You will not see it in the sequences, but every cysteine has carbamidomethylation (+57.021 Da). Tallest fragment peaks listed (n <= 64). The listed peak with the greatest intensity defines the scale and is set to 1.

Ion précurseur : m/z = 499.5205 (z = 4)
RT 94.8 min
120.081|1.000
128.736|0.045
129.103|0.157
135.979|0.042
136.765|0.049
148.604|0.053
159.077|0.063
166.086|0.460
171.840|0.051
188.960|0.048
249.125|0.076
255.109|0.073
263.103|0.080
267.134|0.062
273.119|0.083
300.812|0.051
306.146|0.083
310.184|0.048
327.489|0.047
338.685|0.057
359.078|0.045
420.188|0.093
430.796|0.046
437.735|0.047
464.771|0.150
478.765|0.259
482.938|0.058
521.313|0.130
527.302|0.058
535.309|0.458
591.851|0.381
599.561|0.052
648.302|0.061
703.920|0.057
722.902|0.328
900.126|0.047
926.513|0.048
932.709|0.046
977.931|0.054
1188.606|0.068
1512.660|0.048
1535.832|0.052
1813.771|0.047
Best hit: KKGSGERNVLIFDLGGGTF
P(correct): 0.90
Close rivals: nothing close
Molecular formula: C89H143N25O27; Calculated monoisotopic mass: 1994.0585 Da; Matched intensity: 69%; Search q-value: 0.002; Residues whose order the peaks leave open: G3-V9, F12-D13, L14-G17
Fragment ions:
m/z 120.081: Imm-F
m/z 129.103: b2(2+)
m/z 159.077: internal-GT
m/z 166.086: y1
m/z 249.125: y2-H2O
m/z 263.103: internal-FD
m/z 267.134: y2
m/z 273.119: internal-GGGT
m/z 306.146: y3-H2O
m/z 420.188: y5-H2O
m/z 478.765: b9(2+)
m/z 535.309: b10(2+)
m/z 591.851: b11(2+)
m/z 648.302: y7-H2O
m/z 722.902: b13(2+)

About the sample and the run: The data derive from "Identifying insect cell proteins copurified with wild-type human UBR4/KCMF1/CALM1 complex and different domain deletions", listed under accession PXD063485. Sampled organism(s): Trichoplusia ni. The sample: strain: High Five cells; material: purified recombinant human UBR4/KCMF1/CALM1 complex with copurified insect proteins; extract: HisTrap affinity and size-exclusion purification. Proteins were digested with Asp-N. Spectra were acquired by HCD fragmentation; the instrument was Orbitrap Exploris 480.